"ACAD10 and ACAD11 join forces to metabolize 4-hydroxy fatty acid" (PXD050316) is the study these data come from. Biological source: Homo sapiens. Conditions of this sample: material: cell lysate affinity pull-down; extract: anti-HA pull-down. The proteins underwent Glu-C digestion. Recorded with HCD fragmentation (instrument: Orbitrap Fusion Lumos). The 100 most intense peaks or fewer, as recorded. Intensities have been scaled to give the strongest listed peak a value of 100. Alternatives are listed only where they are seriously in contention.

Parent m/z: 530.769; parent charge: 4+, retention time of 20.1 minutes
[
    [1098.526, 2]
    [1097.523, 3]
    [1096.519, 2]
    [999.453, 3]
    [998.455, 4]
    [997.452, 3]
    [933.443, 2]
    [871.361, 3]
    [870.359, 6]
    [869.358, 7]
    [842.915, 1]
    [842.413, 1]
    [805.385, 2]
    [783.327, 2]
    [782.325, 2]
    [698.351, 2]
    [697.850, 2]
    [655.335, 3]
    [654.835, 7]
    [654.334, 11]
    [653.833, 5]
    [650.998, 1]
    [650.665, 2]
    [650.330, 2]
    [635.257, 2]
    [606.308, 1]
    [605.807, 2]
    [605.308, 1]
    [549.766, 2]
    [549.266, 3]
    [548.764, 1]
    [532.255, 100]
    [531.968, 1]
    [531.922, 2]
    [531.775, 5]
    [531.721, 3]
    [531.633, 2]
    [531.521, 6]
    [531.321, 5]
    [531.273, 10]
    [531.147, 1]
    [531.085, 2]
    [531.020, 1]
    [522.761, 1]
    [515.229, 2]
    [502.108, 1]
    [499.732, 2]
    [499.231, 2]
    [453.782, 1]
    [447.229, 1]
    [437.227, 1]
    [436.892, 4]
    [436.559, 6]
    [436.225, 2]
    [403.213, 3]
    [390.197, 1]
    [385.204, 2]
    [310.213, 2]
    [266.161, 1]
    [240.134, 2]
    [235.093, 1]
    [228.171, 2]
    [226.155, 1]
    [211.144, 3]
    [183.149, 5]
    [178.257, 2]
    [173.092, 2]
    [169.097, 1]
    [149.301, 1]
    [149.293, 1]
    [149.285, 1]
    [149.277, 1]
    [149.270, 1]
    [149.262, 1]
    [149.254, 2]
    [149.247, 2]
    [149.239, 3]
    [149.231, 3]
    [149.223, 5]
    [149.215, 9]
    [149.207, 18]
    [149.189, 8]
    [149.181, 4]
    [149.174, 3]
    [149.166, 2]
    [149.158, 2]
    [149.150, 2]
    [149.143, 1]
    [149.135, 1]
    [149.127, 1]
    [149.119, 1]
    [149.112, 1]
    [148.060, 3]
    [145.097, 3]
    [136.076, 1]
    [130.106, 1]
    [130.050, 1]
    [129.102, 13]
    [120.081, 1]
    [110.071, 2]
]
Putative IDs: {"ATHKTSTSPIVKSFNRNEC": 0.99}
PTMs: none
Calculated mass: 2119.0480 Da
Intensity explained: 15%
Bond coverage: 8 of 18
Precursor neutral mass: 2119.047 Da
Residues whose order the peaks leave open: A1-T2, H3-S8, N15-C19
Fragment assignments: 869.36 y7 | 870.36 y7 isotope | 653.83 y11 2+ | 998.46 y8 isotope | 997.45 y8 | 871.36 y7 2nd isotope | 145.10 a2 | 999.45 y8 2nd isotope | 436.23 y11 3+ | 1096.52 y9 | 110.07 H immonium | 173.09 b2 | 635.26 y5 | 782.33 y6 | 499.23 y8 2+ | 783.33 y6 isotope | 499.73 y8 2+ isotope | 548.76 y9 2+ | 605.31 y10 2+ | 120.08 F immonium | 447.23 b9-H2O 2+